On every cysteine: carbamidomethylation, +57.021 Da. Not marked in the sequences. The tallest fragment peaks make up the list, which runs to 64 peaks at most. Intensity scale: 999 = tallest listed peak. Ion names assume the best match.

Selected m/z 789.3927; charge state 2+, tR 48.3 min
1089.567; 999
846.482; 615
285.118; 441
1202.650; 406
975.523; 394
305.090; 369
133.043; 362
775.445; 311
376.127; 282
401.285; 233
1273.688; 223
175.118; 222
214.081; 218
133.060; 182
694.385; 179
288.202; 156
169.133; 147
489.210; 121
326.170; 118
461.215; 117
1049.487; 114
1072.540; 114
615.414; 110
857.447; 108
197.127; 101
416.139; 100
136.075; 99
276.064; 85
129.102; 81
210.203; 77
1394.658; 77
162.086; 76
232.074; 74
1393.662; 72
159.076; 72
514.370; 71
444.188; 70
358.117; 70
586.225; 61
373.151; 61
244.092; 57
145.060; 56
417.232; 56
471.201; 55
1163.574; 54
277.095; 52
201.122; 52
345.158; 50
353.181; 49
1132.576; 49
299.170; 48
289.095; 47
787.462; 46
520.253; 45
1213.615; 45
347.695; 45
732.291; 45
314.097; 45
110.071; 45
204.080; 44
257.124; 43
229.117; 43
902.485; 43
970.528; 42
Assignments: 175.12 -> y1+ +R, 288.20 -> y2+ +I, 401.29 -> y3+ +I, 514.37 -> y4+ +I, 615.41 -> y5+ +T, 775.45 -> y6+ +C, 846.48 -> y7+ +A, 975.52 -> y8+ +E, 1089.57 -> y9+ +N, 1202.65 -> y10+ +L, 1273.69 -> y11+ +A, 145.06 -> b2+ +SG, 305.09 -> b3+ +C, 376.13 -> b4+ +A, 489.21 -> b5+ +L, 732.29 -> b7+ +NE, 1072.54 -> y9-NH3+, 358.12 -> b4-H2O+, 471.20 -> b5-H2O+, 586.23 -> b6-NH3+, 277.10 -> a3+, 461.22 -> a5+, 204.08 -> int CA-CO, 232.07 -> int CA, 244.09 -> int NE, 289.10 -> int GCA, 299.17 -> int ALN, 345.16 -> int CAL, 133.04 -> C(cam) immonium
Best hit: SGCALNEACTIIIR
Certainty: 99%
Lower-ranked matches: nothing close
Modified residues: only the fixed ones | Explained intensity: 64% | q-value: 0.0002 | Peptide ends: one end was not made by the enzyme | Order not shown by the fragments: S1-G2

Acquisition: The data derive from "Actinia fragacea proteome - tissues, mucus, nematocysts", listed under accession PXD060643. The sample derives from Actinia fragacea. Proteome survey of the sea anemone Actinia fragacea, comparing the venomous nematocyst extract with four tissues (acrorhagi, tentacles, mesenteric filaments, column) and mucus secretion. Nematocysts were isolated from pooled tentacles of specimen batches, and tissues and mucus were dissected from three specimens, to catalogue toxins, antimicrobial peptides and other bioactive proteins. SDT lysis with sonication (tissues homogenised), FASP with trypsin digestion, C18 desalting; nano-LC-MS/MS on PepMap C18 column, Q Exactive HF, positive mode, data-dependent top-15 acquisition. The sample: extract: SDT buffer protein extract, trypsin digest. Proteins were cut into peptides with trypsin. The mass spectrometer used for acquisition was Q Exactive HF.